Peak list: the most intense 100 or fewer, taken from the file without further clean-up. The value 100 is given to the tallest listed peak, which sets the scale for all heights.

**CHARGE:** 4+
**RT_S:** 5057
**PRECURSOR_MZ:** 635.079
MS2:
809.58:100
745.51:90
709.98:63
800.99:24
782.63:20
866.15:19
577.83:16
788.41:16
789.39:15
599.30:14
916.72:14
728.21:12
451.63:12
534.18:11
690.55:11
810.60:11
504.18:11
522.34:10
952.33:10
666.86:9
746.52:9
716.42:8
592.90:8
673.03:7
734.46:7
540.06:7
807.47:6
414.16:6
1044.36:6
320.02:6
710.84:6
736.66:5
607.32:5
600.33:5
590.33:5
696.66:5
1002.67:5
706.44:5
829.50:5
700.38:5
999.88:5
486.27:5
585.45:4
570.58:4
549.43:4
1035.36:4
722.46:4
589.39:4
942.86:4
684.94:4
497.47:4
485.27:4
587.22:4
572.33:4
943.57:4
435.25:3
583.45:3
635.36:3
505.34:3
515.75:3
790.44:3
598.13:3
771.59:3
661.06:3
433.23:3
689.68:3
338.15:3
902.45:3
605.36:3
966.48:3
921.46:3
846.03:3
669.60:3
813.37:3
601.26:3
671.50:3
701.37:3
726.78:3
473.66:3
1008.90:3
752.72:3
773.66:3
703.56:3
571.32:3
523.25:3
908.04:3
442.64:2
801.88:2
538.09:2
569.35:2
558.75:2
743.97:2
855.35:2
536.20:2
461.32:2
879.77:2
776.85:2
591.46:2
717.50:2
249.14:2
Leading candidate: SSYLALATLQAYASMHLFFQFK [high, 99%]
PTMs: none
Elemental formula: C121H177N27O31S
Share of listed intensity explained: 47%
Backbone bonds with an ion: 11 of 21
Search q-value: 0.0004
Neutral mass: 2536.287 Da
Residues whose order the peaks leave open: S1-Y3, L4-A5, Y12-H16, F19-K22
Peak annotations: 338.15 b3 | 504.18 b5-H2O | 505.34 b5-H2O M+1 | 522.34 b5 | 523.25 b5 M+1 | 569.35 y4 | 577.83 y14³⁺ | 706.44 b7 | 709.98 y11²⁺ | 716.42 y5 | 717.50 y5 M+1 | 745.51 y12²⁺ | 807.47 b8 | 809.58 y13²⁺ | 829.50 y6 | 866.15 y14²⁺ | 916.72 y15²⁺ | 952.33 y16²⁺

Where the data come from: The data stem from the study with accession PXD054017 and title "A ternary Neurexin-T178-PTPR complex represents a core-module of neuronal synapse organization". Organisms in this study: Mus musculus and Rattus norvegicus. Sample details: material: brain membrane fraction; treatment: affinity purification with anti-NRX1-3; method: Orbitrap Elite, CID top10. The sample was digested using trypsin. These are CID spectra. Fragment tolerance: 0.5 m/z.